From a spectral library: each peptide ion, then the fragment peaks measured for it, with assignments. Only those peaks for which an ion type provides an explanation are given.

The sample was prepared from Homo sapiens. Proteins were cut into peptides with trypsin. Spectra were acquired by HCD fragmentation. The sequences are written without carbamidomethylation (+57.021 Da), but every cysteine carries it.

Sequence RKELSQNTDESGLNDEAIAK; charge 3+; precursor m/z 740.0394
1017.522 -> 100 = y10
536.775 -> 97 = b9²⁺
930.494 -> 95 = y9
760.386 -> 88 = y7
1146.566 -> 56 = y11
218.151 -> 52 = y2
1261.597 -> 49 = y12
856.468 -> 37 = b7
734.368 -> 37 = p-NH3³⁺
601.295 -> 35 = b10²⁺
742.417 -> 35 = b6
873.470 -> 32 = y8
646.341 -> 28 = y6
531.316 -> 27 = y5
216.099 -> 24 = internal SQ
331.235 -> 24 = y3
644.809 -> 23 = b11²⁺
470.753 -> 23 = b8-NH3²⁺
527.334 -> 22 = b4
528.264 -> 21 = b9-NH3²⁺
402.273 -> 20 = y4
1362.639 -> 20 = y13
428.735 -> 20 = b7²⁺
1201.585 -> 19 = b10
470.257 -> 18 = b8-H2O²⁺
1072.536 -> 18 = b9
1128.552 -> 18 = y11-H2O
673.322 -> 17 = b12²⁺
844.405 -> 16 = b15²⁺
734.037 -> 16 = p-H2O³⁺
1000.980 -> 14 = b18²⁺
527.770 -> 13 = b9-H2O²⁺
414.246 -> 13 = b3
420.224 -> 13 = b7-NH3²⁺
ID confidence: 99%

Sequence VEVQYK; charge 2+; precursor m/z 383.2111
201.124 -> 100 = a2
537.305 -> 97 = y4
310.177 -> 95 = y2
666.348 -> 63 = y5
228.134 -> 36 = internal VQ
229.119 -> 34 = b2
339.168 -> 31 = internal EVQ-H2O
421.209 -> 29 = y3-NH3
648.336 -> 29 = y5-H2O
129.103 -> 26 = y1-H2O
420.227 -> 26 = y3-H2O
147.114 -> 19 = y1
357.178 -> 16 = internal EVQ
130.087 -> 15 = y1-NH3
292.165 -> 14 = y2-H2O
438.237 -> 11 = y3
391.198 -> 10 = internal VQY
136.076 -> 9 = Y immonium
ID confidence: 99%

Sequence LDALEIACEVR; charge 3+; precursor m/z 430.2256
563.263 -> 100 = y4
634.298 -> 80 = y5
175.119 -> 60 = y1
300.156 -> 52 = b3
274.187 -> 42 = y2
102.055 -> 40 = E immonium
157.133 -> 29 = internal AL-CO
403.229 -> 26 = y3
229.119 -> 26 = b2
201.123 -> 22 = a2
185.128 -> 20 = internal AL
282.135 -> 18 = y4²⁺
243.133 -> 17 = internal LE
542.281 -> 16 = b5
158.093 -> 16 = y1-NH3
215.139 -> 14 = internal LE-CO
413.240 -> 9 = b4
133.043 -> 7 = C(cam) immonium
290.080 -> 7 = internal CE
314.171 -> 7 = internal ALE
ID confidence: 99%

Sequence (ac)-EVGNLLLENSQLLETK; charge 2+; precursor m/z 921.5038
555.280 -> 100 = b5
1174.637 -> 51 = y10
271.142 -> 47 = internal VGN
442.196 -> 38 = b4
1061.553 -> 35 = y9
1287.723 -> 33 = y11
932.509 -> 22 = y8
668.362 -> 20 = b6
248.162 -> 20 = y2
359.194 -> 18 = y3-H2O
490.290 -> 18 = y4
377.205 -> 17 = y3
328.152 -> 12 = b3
603.374 -> 10 = y5
818.461 -> 9 = y7
285.157 -> 8 = internal GNL
384.225 -> 7 = internal VGNL
147.114 -> 7 = y1
1043.533 -> 7 = y9-H2O
129.103 -> 6 = y1-H2O
1157.619 -> 5 = y10-NH3
537.273 -> 5 = b5-H2O
424.186 -> 4 = b4-H2O
1269.708 -> 4 = y11-H2O
651.337 -> 4 = b6-NH3
731.430 -> 4 = y6
915.478 -> 4 = y8-NH3
130.087 -> 4 = y1-NH3
527.284 -> 3 = a5
414.200 -> 3 = a4
ID confidence: 99%

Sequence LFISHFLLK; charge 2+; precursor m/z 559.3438
86.097 -> 100 = L/I immonium
120.081 -> 74 = F immonium
233.165 -> 72 = a2
261.161 -> 33 = b2
744.444 -> 30 = y6
857.526 -> 27 = y7
147.113 -> 23 = y1
129.103 -> 20 = y1-H2O
598.334 -> 17 = b5
485.252 -> 15 = internal FISH
130.087 -> 15 = y1-NH3
84.081 -> 12 = K-NH3 immonium
372.167 -> 9 = internal SHF
429.267 -> 9 = y7²⁺
657.407 -> 9 = y5
110.072 -> 8 = H immonium
503.303 -> 8 = y8²⁺ iso1
502.801 -> 8 = y8²⁺
520.349 -> 7 = y4
338.185 -> 3 = internal ISH
1004.595 -> 3 = y8
201.124 -> 3 = internal IS
260.197 -> 3 = y2
225.099 -> 3 = internal SH
373.280 -> 3 = y3
ID confidence: 99%